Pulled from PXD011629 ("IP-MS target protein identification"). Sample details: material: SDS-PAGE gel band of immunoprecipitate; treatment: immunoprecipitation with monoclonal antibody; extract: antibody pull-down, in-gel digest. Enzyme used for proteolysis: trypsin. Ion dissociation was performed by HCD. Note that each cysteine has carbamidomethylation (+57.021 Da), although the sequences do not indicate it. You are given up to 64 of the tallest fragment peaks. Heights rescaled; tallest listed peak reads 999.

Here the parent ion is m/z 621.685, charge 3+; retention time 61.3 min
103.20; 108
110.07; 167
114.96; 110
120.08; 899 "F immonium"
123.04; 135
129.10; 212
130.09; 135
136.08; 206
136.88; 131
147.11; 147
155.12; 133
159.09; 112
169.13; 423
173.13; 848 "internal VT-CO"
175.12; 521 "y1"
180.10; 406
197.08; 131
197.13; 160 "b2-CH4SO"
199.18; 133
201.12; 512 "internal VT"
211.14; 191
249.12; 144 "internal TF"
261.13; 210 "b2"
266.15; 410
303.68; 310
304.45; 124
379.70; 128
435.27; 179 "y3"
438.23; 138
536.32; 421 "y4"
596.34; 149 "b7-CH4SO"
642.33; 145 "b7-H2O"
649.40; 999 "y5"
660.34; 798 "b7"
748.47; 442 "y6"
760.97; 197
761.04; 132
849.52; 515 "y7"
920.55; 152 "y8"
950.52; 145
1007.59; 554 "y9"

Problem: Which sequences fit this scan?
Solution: {"LM(+15.99)VTGAAPVSATVLTFLR": "99%"}

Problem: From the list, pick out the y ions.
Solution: y1, y3, y4, y5, y6, y7, y8 and y9.

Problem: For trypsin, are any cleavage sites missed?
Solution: The peptide contains none.

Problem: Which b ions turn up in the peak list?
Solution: b2 and b7.